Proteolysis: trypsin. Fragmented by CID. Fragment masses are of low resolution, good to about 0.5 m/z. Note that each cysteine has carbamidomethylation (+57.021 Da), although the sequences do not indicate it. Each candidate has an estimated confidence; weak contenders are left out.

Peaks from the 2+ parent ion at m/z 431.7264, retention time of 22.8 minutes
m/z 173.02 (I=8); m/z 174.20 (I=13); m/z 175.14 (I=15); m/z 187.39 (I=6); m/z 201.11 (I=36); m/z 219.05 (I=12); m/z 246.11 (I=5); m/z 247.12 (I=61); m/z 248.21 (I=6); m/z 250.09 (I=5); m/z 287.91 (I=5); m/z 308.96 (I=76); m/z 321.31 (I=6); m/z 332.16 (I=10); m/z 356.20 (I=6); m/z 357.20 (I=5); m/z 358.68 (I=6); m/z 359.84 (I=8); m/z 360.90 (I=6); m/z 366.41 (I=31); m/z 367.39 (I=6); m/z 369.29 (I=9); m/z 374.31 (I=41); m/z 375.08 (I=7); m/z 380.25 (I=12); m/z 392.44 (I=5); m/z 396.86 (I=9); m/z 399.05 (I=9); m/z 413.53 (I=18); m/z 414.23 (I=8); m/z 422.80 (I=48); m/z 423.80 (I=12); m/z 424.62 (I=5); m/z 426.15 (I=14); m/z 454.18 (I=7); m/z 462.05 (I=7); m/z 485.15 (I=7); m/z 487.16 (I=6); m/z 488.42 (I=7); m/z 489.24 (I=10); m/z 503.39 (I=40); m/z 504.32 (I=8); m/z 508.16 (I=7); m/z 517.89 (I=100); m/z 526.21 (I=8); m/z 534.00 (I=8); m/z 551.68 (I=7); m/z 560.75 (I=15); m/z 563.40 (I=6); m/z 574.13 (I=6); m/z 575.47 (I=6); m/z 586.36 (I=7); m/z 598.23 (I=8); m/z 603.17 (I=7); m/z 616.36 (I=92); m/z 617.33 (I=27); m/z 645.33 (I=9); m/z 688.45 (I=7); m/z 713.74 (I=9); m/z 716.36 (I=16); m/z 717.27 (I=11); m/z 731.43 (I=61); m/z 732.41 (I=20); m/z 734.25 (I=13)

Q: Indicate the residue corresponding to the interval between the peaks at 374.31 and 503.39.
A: gap=129.08; residue=glutamate (E); residue mass=129.04

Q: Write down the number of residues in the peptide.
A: 7 residues long.

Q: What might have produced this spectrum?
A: MDLERAK (firm)

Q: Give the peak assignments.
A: 219.05 a2; 247.12 b2; 308.96 y5++; 332.16 a3; 356.20 y3-H2O; 366.41 y6++; 374.31 y3; 422.80 p-H2O++; 489.24 b4; 503.39 y4; 504.32 y4 isotope; 616.36 y5; 617.33 y5 isotope; 645.33 b5; 716.36 b6; 731.43 y6; 732.41 y6 isotope

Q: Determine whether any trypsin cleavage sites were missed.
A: The peptide has 1, after R5.